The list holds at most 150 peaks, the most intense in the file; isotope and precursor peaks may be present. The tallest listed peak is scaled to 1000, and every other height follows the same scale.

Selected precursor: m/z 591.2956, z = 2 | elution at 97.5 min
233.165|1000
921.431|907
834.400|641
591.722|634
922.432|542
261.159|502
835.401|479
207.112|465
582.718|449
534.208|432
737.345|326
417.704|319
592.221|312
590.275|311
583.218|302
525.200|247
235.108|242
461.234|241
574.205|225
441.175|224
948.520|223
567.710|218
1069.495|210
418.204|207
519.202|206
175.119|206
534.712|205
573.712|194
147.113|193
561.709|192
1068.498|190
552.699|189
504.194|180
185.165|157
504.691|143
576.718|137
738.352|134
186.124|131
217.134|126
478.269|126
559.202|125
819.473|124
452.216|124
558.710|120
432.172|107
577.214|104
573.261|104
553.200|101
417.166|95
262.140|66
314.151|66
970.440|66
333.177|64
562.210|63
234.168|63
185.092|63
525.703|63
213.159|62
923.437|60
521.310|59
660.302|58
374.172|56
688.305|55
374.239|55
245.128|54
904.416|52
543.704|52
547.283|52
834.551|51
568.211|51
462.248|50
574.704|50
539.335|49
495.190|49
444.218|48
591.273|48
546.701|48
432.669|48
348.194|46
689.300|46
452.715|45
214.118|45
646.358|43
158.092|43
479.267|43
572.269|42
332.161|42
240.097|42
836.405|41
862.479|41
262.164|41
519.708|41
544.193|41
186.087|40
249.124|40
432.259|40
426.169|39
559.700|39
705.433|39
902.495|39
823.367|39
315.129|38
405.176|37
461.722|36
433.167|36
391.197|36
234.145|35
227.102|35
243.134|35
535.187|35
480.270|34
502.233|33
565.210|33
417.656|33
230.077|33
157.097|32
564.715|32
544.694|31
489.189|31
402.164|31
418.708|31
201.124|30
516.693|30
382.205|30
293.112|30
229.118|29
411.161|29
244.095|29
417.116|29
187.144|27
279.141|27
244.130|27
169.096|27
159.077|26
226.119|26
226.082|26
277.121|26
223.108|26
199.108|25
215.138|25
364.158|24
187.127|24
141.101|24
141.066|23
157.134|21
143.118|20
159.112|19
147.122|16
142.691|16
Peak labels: y1 +K = 147.113 | y2 +D = 262.140 | y3 +A = 333.177 | y4 +Q = 461.234 | y6 +FE = 737.345 | y7 +P = 834.400 | y7^2 = 417.704 | y8 +S = 921.431 | y9 +F = 1068.498 | b2 +IF = 261.159 | b3 +S = 348.194 | y2-H2O = 244.130 | y5-H2O = 572.269 | y8-H2O^2 = 452.216 | a2 = 233.165 | int FSP-H2O = 314.151 | int QAD = 315.129 | int FSP = 332.161 | int PFE = 374.172 | int FEQ = 405.176 | a2 iso1 = 234.168 | b2 iso1 = 262.164 | y7^2 iso1 = 418.204 | y7^2 iso2 = 418.708 | y8-H2O^2 iso1 = 452.715 | y6 iso1 = 738.352 | y7 iso1 = 835.401 | y7 iso2 = 836.405 | y8 iso1 = 922.432 | y8 iso2 = 923.437 | y9 iso1 = 1069.495
Hits:
1. IFSPFEQADK, 99%
Error: +0.2 ppm | Explained intensity: 39% | Cleavages seen: 8 of 9 | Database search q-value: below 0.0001 | Source protein: Sensory/regulatory protein RpfC (B9G79_02315, A0A1Z3N4T4) | Position in protein: 404-413 | Residues whose order the peaks leave open: F5-E6

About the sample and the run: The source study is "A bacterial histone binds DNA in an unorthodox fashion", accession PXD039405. Conditions of this sample: organism: Bdellovibrio bacteriovorus; material: cells; extract: whole cell extract; method: Q Exactive, HCD, 120 min gradient. The digestion used trypsin. Fragmentation mode: HCD.